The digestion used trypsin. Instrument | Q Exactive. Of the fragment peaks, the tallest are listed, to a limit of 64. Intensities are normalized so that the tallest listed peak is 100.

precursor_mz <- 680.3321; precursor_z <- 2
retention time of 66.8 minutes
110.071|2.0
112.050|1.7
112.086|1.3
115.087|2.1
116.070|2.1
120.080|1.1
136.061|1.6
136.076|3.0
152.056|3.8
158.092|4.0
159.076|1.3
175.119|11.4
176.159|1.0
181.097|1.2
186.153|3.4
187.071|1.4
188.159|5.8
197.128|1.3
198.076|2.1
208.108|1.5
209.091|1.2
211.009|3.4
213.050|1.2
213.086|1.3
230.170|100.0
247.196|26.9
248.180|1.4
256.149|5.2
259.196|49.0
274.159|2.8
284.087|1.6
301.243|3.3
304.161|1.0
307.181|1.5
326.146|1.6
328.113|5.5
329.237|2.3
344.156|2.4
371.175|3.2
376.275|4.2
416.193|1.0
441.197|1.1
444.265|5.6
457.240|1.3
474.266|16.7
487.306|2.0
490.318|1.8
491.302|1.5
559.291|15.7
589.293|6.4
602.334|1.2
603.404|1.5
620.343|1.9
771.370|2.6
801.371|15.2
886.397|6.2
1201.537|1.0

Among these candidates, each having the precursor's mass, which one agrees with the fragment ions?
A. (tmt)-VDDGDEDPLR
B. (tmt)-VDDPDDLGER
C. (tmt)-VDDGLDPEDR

Best fit: B

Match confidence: near certain
Assigned peaks:
112.09: immonium R-NH3
158.09: y(1)-NH3+
175.12: y(1)+
230.17: cleaved tag
301.24: a(1)+
304.16: y(2)+
328.11: DDP internal
329.24: b(1)+
344.16: y(3)-NH3+
441.20: PDDL internal
444.27: b(2)+
457.24: y(4)-NH3+
474.27: y(4)+
559.29: b(3)+
589.29: y(5)+
771.37: b(5)+
801.37: y(7)+
886.40: b(6)+